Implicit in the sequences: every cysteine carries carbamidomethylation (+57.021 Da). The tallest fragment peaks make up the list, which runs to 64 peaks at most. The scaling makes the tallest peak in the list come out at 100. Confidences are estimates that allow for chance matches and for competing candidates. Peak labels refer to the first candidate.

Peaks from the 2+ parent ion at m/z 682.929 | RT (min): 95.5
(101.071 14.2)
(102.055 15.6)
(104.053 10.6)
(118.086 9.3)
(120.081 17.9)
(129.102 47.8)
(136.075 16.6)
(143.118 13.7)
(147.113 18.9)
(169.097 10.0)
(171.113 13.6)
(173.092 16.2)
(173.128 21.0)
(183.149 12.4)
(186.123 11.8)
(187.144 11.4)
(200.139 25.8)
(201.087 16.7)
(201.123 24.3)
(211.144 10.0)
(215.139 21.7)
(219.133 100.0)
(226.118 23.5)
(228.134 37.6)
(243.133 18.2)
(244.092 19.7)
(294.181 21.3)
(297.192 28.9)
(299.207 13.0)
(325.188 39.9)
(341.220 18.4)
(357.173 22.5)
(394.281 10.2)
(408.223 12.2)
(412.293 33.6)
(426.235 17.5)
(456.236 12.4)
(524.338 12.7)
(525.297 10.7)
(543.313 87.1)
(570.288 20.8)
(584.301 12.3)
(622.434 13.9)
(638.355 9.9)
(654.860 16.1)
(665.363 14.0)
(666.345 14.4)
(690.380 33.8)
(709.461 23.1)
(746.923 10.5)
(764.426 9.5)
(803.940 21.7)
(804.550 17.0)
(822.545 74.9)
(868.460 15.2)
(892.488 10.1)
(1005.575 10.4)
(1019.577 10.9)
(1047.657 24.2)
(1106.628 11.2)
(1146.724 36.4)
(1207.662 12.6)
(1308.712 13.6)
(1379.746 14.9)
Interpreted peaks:
  118.086 y1
  219.133 y2
  543.313 y6
  171.113 b2
  299.207 b3
  412.293 b4
  622.434 b6
  709.461 b7
  822.545 b8
  1047.657 b11
  1146.724 b12
  201.123 y2-18
  394.281 b4-18
  143.118 a2
  226.118 internal PAG
  228.134 internal AGV
  325.188 internal PAGV
  426.235 internal PAGVT
Assignment: IGKLPISIPAGVTV [0.99]
Modifications: none
Calculated monoisotopic mass: 1363.8439 Da
Matched intensity: 44%
Bond coverage: 9 of 13

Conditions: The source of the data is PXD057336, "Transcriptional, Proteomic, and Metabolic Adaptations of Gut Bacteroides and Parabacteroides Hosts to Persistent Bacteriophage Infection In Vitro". Peptides were produced with trypsin as the protease. The instrument in this experiment was Orbitrap Exploris 480; ions were fragmented by HCD.